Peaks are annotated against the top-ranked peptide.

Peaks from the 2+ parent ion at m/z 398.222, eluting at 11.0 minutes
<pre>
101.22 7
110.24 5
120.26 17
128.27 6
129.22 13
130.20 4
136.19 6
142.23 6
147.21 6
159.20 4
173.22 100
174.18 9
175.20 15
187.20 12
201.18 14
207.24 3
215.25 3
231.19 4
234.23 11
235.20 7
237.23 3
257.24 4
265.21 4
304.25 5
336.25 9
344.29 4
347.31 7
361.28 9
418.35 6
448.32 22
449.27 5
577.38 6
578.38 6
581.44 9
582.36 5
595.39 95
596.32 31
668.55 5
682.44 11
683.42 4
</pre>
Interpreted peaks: 175.20: y1, 361.28: y3, 448.32: y4, 595.39: y5, 201.18: b2, 257.24: y2-NH3, 344.29: y3-NH3, 577.38: y5-H2O, 173.22: a2, 120.26: immonium F, 449.27: y4 M+1, 596.32: y5 M+1
Proposed sequence: TVFSSVR
Reliability: very high, 99%
Modified residues: none; Share of listed intensity explained: 64%; Cleavages seen: 4 of 6; Protein's organism: Nitrosopumilus maritimus; Neutral mass: 794.429 Da; Order taken from the database: T1-V2, S5-V6

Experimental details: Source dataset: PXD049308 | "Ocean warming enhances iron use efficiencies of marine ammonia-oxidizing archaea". Source organism: Nitrosopumilus maritimus SCM1. The sample: strain: SCM1; material: whole cells; medium: trace metal clean medium with 1 mM ammonia. Digestion protease: trypsin. Data acquired on Orbitrap Fusion. Fragment masses are of low resolution, good to about 0.5 m/z.